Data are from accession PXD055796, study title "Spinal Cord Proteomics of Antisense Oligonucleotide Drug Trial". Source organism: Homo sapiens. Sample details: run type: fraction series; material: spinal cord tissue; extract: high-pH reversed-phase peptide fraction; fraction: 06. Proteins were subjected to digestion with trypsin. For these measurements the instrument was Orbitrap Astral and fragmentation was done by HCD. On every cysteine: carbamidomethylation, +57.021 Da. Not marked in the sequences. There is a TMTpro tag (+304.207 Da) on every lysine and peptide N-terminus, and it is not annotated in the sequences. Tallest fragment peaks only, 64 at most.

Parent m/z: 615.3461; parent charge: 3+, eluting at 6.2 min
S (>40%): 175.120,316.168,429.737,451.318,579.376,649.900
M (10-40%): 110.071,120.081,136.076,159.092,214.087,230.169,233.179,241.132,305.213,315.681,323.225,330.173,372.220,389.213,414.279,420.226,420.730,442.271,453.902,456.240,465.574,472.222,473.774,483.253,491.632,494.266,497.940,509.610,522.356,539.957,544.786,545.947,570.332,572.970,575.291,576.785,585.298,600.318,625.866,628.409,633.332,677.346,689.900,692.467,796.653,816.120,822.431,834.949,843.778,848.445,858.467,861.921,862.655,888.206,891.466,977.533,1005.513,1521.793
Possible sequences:
1. HSTLDFM[Oxidation]LGAK - confident
PTMs: oxidation on M7 | Error: +0.3 ppm | Share of listed intensity explained: 37% | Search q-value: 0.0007 | Source protein: Spermine synthase (SMS, P52788)
Identified fragments: {"b5 2+": 429.737, "y3": 579.376, "y1": 451.318, "y2": 522.356, "y4": 692.467, "immonium H": 110.071, "b5-H2O 2+": 420.730, "immonium F": 120.081, "b3 2+": 315.681, "b7 2+": 576.785, "b1": 442.271, "b6-H2O 2+": 494.266, "b5": 858.467, "a1": 414.279, "b4 2+": 372.220, "b8 2+": 633.332, "b6": 1005.513, "tag ion": 305.213, "a6": 977.533}